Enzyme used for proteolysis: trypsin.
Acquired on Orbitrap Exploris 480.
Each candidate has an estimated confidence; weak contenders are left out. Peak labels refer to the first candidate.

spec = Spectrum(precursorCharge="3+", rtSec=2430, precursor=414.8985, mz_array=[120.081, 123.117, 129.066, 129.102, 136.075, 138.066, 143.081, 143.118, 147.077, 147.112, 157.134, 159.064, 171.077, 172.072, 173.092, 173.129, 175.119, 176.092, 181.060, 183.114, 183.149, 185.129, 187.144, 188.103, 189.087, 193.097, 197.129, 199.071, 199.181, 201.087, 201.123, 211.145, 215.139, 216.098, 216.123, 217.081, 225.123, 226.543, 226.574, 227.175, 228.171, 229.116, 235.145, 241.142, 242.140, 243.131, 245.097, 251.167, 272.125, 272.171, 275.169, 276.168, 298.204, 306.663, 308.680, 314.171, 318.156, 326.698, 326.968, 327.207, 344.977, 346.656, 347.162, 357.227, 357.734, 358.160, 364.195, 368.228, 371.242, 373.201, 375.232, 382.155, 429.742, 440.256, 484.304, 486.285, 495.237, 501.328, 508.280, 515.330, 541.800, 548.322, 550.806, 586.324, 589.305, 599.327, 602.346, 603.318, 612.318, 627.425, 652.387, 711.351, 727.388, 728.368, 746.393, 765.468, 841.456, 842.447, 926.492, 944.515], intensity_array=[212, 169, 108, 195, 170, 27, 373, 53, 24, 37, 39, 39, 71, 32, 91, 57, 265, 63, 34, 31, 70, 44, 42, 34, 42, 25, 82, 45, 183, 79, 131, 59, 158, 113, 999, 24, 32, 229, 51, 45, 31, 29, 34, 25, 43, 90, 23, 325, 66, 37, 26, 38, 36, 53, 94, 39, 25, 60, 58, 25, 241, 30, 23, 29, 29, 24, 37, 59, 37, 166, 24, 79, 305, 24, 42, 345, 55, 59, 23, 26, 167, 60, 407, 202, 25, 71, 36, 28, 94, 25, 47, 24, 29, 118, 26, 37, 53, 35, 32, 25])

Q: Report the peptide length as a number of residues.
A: A total of 11 residues.

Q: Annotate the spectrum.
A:
550.806 y9²⁺
143.081 b2
486.285 y8²⁺
251.167 y4²⁺
429.742 y7²⁺
175.119 y1
586.324 y10²⁺
541.800 y9-H2O²⁺
373.201 y6²⁺
728.368 y6-NH3
308.680 y5²⁺
599.327 y5-NH3
272.125 b3
501.328 y4
841.456 y7-NH3
484.304 y4-NH3
314.171 int(AEL)
364.195 y6-H2O²⁺
727.388 y6-H2O
358.160 int(IED)

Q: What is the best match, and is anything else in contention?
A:
1. AAELIEDGLRR (prob. 0.99)

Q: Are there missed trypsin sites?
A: 1 skipped, after R10.

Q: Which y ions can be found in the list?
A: y1, y4, y5, y6, y7, y8, y9 and y10.